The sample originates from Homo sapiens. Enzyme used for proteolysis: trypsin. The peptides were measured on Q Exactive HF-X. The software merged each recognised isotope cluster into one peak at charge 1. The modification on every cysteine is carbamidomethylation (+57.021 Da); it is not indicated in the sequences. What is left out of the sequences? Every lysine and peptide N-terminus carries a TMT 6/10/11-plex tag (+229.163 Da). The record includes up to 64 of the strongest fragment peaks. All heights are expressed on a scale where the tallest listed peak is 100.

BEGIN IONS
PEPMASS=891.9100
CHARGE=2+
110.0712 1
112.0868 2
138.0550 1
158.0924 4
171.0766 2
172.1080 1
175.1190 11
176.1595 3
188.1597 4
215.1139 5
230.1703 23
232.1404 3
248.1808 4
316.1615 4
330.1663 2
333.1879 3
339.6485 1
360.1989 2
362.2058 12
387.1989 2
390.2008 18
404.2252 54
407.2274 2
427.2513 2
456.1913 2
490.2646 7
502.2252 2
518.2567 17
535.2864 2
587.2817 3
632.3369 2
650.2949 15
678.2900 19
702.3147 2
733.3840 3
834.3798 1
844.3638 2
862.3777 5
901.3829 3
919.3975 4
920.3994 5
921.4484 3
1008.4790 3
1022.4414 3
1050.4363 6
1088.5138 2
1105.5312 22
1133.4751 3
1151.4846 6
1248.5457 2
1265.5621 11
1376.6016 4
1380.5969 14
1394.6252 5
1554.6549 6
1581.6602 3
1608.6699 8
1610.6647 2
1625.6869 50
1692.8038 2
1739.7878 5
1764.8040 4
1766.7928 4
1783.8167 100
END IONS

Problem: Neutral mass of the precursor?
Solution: Evaluating 2 × (m/z − 1.00728) gives 1781.805 Da.

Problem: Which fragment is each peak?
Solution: 175.1190 -> y1, 232.1404 -> y2, 333.1879 -> y3, 404.2252 -> y4, 632.3369 -> y6, 733.3840 -> y7, 921.4484 -> y9, 1008.4790 -> y10, 1105.5312 -> y11, 1265.5621 -> y12, 390.2008 -> b1, 518.2567 -> b2, 678.2900 -> b3, 862.3777 -> b5, 919.3975 -> b6, 1050.4363 -> b7, 1151.4846 -> b8, 158.0924 -> y1-17, 215.1139 -> y2-17, 316.1615 -> y3-17, 387.1989 -> y4-17, 502.2252 -> y5-17, 1088.5138 -> y11-17, 1248.5457 -> y12-17, 1376.6016 -> y13-17, 844.3638 -> b5-18, 901.3829 -> b6-18, 1133.4751 -> b8-18, 362.2058 -> a1, 490.2646 -> a2, 650.2949 -> a3, 834.3798 -> a5, 1022.4414 -> a7, 330.1663 -> int TLD, 587.2817 -> int PSGMTL, 112.0868 -> Imm-R-17, 230.1703 -> whole tag, 920.3994 -> b6 13C

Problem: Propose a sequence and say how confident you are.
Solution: CQCPSGMTLDATGR - high, 99%

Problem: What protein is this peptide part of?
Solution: Fibrillin-1 (FBN1, P35555), residues 935 to 948.